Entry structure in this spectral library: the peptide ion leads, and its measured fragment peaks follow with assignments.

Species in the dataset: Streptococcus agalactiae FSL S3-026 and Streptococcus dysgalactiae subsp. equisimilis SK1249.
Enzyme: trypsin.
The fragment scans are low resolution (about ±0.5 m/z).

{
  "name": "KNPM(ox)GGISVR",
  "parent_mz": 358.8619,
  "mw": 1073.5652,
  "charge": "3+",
  "mz": [343.52, 301.18, 474.11, 350.55, 348.97, 344.33, 600.31, 340.04, 244.14, 397.99, 347.25, 601.30, 341.00, 418.34, 337.67, 349.68, 175.08, 470.84, 333.08, 351.89, 341.92, 401.30, 325.93, 434.88, 346.40, 440.63, 588.34, 345.51, 348.00, 475.10, 331.24, 416.82, 242.12, 180.95, 292.66, 502.38, 274.13, 338.94, 269.14, 237.67, 294.82, 129.06, 414.31, 336.96, 602.28, 463.35, 335.92, 338.28, 329.38, 264.90, 198.22, 472.01, 296.17, 444.89, 266.05, 302.24, 444.00, 472.87, 272.69, 487.30, 332.07, 316.04, 391.80, 245.10],
  "intensity": [100, 62, 51, 47, 47, 46, 39, 30, 30, 27, 27, 27, 26, 22, 22, 22, 21, 21, 20, 20, 19, 18, 17, 17, 16, 16, 15, 15, 14, 14, 14, 14, 13, 13, 12, 12, 12, 12, 11, 11, 11, 11, 11, 10, 10, 10, 8, 8, 8, 8, 8, 8, 8, 7, 7, 7, 7, 6, 6, 6, 6, 6, 6, 5],
  "ion": ["", "b6++", "y4", "", "", "", "", "b3", "b4++", "", "", "", "", "", "", "", "y1", "", "", "", "", "b8++", "", "", "", "", "y6", "", "", "y4 iso1", "", "y8++", "", "", "", "", "y2", "", "", "", "y6++", "", "", "", "", "", "", "", "", "", "", "", "", "", "", "", "", "", "b5++", "b4", "", "", "", ""]
}
Match confidence: confident, 99%